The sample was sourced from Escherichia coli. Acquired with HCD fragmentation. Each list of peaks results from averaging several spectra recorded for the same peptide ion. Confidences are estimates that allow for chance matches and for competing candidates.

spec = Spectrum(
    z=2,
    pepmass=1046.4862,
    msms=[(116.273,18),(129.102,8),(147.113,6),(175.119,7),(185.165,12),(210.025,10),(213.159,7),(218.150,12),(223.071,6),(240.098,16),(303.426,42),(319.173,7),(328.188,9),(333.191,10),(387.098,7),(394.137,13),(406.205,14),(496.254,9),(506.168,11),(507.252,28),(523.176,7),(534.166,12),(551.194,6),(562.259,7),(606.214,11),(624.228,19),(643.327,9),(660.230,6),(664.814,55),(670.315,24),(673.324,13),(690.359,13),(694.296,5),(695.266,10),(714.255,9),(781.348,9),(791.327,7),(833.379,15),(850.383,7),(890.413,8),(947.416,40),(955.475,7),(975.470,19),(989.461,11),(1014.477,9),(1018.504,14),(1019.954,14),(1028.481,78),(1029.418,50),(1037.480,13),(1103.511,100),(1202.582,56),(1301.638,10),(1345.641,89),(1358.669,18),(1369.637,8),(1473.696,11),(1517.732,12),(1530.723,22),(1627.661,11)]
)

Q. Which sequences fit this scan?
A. LVDSM(ox)GN(deam)GVVGVNYYTSSGR
Certainty: almost certain, 99%
Alternative assignments: nothing close

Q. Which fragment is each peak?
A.
y1	175.119
a2	185.165
b2	213.159
y3	319.173
b3	328.188
y4	406.205
y5	507.252
b5	562.259
y6	670.315
b8	791.327
y7	833.379
y8	947.416
b10	989.461
parent-CH4SO++	1014.477
b11-H2O	1028.481
parent-H2O++	1037.480
y10	1103.511
y11	1202.582
y12	1301.638
y13	1358.669
y14	1473.696
y15	1530.723

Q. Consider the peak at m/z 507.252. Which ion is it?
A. The ion at m/z 507.252 is y5, corresponding to the last 5 residues (TSSGR), charge 1+.

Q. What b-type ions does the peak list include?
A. b2, b3, b5, b8 and b10.